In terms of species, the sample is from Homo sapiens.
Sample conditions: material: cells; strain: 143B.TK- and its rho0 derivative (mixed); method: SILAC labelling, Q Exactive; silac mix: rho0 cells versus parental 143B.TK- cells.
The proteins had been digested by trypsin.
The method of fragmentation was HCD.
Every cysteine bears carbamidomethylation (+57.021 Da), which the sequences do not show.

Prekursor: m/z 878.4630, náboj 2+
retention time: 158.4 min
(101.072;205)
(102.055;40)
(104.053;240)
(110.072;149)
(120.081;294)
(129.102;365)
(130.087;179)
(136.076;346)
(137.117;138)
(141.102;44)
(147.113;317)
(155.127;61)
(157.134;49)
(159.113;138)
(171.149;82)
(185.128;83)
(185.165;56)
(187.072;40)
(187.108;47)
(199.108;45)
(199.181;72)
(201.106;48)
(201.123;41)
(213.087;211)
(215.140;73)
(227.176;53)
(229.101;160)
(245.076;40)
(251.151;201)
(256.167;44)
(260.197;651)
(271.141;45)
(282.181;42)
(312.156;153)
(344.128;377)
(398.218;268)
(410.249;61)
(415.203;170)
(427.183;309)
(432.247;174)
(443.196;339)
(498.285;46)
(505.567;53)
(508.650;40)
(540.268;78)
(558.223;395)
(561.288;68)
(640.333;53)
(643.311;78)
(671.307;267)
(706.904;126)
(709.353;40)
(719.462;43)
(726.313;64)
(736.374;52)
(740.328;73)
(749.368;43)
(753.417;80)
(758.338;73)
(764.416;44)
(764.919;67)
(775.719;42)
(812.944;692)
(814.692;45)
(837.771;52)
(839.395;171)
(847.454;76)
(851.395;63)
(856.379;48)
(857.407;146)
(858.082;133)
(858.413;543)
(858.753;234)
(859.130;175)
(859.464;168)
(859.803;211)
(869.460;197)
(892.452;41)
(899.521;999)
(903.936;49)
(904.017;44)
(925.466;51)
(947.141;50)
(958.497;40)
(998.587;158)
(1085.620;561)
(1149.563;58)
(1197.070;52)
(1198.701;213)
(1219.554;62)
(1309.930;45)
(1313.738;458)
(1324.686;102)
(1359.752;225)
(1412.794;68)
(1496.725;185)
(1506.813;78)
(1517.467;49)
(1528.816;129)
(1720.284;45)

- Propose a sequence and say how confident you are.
  1) MPDVDISVPKIEGDLK: 99%

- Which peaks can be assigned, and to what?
  102.055 imm E, 104.053 imm M, 129.102 y1-H2O, 130.087 y1-NH3, 147.113 y1, 159.113 int(SV-CO), 187.072 int(EG), 187.108 int(SV), 201.106 a2, 201.123 int(IS), 213.087 int(PD), 229.101 b2, 260.197 y2, 312.156 int(PDV), 344.128 b3, 415.203 a4, 427.183 int(PDVD), 432.247 y4, 443.196 b4, 540.268 int(PDVDI), 558.223 b5, 561.288 y5, 640.333 int(PKIEGD), 643.311 a6, 671.307 b6, 706.904 y13++, 740.328 b7-H2O, 758.338 b7, 764.416 y14++, 764.919 y14++ M+1, 812.944 y15++, 839.395 b8-H2O, 857.407 b8, 869.460 prec-H2O++, 899.521 y8, 998.587 y9, 1085.620 y10, 1198.701 y11, 1313.738 y12, 1324.686 b12, 1412.794 y13, 1496.725 b14

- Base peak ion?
  Peak m/z 899.521 -> y8: the last 8 residues (PKIEGDLK), charge 1+.

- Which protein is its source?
  Neuroblast differentiation-associated protein AHNAK (AHNAK, Q09666), residues 5145 to 5160.

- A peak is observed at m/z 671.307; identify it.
  The identity of the m/z 671.307 peak is b6: the first 6 residues (MPDVDI), charge 1+.

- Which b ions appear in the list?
  b2, b3, b4, b5, b6, b7, b8, b12 and b14.